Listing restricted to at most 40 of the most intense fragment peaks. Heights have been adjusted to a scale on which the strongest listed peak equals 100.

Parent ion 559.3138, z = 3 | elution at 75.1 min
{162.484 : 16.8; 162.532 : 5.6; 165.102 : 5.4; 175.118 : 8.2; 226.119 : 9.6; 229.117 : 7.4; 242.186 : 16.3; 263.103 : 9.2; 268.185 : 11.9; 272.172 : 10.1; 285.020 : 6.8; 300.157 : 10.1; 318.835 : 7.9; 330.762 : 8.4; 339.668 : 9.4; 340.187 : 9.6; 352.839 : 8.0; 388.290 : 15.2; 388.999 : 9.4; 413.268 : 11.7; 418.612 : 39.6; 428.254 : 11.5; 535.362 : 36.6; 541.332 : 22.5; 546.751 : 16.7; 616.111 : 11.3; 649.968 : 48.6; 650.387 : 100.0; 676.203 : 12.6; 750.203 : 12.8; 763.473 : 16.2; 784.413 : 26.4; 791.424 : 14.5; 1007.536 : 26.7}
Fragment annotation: y3 (388.29), y4 (535.36), y4++ (268.19), y5 (650.39), y6 (763.47), y8 (1007.54), b2 (242.19), b4 (428.25), b5 (541.33), b7 (784.41), b3-NH3 (340.19), internal ID (229.12), internal N[Deamidated]F (263.10), internal IDA (300.16)
Candidate: KIDALQDEIN[Deamidated]FLKK 0.99
Calculated mass: 1674.9192 Da
Precursor error: +0.2 ppm
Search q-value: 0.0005
Protein match: Glial fibrillary acidic protein (LOC113046040, A0A6P6JTW5)
Residues: 201-214
Measured neutral mass: 1674.920 Da
Residues whose order the peaks leave open: K1-I2, D3-A4, L12-K14

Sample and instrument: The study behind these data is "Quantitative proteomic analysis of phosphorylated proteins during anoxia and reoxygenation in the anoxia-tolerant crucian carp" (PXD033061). The sample analysed here came from Carassius carassius. Sample conditions: material: brain; extract: phosphopeptides (TiO2 enrichment). The proteins underwent trypsin digestion. Spectra from Q Exactive.